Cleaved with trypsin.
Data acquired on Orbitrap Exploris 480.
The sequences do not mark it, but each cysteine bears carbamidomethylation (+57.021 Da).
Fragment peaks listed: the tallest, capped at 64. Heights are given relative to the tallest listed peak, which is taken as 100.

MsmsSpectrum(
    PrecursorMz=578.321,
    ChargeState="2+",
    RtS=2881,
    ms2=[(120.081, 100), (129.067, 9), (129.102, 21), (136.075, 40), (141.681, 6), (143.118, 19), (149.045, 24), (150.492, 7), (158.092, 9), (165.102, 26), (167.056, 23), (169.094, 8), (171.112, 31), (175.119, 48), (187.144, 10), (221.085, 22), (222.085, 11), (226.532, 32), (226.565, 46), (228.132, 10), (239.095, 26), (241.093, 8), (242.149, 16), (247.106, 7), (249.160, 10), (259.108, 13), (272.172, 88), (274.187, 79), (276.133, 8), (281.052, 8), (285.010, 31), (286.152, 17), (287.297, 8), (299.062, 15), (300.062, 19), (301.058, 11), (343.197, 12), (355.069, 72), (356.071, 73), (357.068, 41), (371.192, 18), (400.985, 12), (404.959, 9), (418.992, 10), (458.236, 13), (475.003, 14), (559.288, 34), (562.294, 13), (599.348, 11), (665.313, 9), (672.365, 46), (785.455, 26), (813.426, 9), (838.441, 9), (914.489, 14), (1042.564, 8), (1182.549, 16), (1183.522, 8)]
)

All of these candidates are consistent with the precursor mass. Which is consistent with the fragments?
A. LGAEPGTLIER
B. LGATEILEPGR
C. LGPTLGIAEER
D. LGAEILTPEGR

Answer: D
Totals of matched b and y ions: 7 for A, 7 for B, 3 for C and 10 for D.

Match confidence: very strong, 99%
What each peak is: 175.12 y1, 672.37 y6, 559.29 y5, 171.11 b2, 785.46 y7, 143.12 a2, 371.19 b4, 242.15 b3, 914.49 y8, 458.24 y4, 343.20 a4, 158.09 y1-NH3, 1042.56 y10